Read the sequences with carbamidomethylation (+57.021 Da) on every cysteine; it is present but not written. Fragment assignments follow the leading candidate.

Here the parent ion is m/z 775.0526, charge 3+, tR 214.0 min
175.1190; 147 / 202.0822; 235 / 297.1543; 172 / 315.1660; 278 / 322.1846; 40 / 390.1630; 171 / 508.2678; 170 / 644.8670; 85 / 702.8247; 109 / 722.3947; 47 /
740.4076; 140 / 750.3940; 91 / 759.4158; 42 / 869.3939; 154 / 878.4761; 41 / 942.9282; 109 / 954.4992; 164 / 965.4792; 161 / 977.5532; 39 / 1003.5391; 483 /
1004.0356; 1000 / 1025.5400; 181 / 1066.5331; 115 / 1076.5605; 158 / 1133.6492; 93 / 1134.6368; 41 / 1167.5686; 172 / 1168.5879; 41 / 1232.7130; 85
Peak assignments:
175.1190 y1
322.1846 y2
508.2678 y3
722.3947 y5
965.4792 y7
1066.5331 y8
1167.5686 y9
740.4076 b7
954.4992 b9
1025.5400 b10
Best hit: GGLREQVVDAMTTNETLWFR (99%)
Mods: none
Backbone bonds with an ion: 10 of 19
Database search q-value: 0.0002
Source protein: Chemotaxis protein methyltransferase Cher2 (cheR2, Q88ER1)
Residues: 60-79
Neutral mass: 2322.136 Da

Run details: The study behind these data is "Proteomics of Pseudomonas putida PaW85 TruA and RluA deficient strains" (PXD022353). Origin (species): Pseudomonas putida KT2440. The sample: strain: PaW85 (KT2440 isogenic); material: whole cells; genotype: truA deletion; medium: M9 glucose + casamino acids; time: mid-log phase. Digestion of the proteins employed trypsin. Measurements were performed with LTQ Orbitrap XL as the instrument.